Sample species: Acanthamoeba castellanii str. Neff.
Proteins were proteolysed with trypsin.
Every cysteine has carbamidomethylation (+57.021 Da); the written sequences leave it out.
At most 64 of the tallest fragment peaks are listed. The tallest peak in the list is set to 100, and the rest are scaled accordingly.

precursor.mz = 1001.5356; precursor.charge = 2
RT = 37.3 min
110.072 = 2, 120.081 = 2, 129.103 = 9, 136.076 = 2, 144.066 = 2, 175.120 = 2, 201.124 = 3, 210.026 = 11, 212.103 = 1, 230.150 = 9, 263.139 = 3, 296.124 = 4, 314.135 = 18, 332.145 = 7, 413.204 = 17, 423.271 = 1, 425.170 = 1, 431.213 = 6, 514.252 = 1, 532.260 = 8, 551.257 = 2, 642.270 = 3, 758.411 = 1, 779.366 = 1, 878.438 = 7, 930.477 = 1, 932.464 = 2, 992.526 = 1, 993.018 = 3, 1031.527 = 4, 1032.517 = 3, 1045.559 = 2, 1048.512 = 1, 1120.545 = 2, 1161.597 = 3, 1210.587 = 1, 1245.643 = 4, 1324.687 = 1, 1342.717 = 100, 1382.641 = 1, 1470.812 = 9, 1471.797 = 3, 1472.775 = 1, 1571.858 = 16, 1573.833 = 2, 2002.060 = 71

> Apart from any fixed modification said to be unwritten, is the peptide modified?
The answer is yes: acetylation on the N-terminus.

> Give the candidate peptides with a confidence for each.
  [+42.0106]-TSTVTKPTLTYFNLFAR 99%

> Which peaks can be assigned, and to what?
120.081 imm(F)
136.076 imm(Y)
144.066 b1
175.120 y1
201.124 internal-TV
230.150 internal-TK
314.135 b3-H2O
332.145 b3
413.204 b4-H2O
431.213 b4
514.252 b5-H2O
532.260 b5
930.477 y7
992.526 precursor-H2O²⁺
993.018 precursor-NH3²⁺
1031.527 y8
1245.643 y10
1324.687 y11-H2O
1342.717 y11
1470.812 y12
1571.858 y13
2002.060 precursor

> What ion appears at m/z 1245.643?
The peak at m/z 1245.643 comes from y10, that is, the last 10 residues (TLTYFNLFAR), charge 1+.

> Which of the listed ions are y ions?
y1, y7, y8, y10, y11, y12 and y13.

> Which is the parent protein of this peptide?
Glutathione transferase family protein (ACA1_354480, L8GCV3), residues 2 to 18.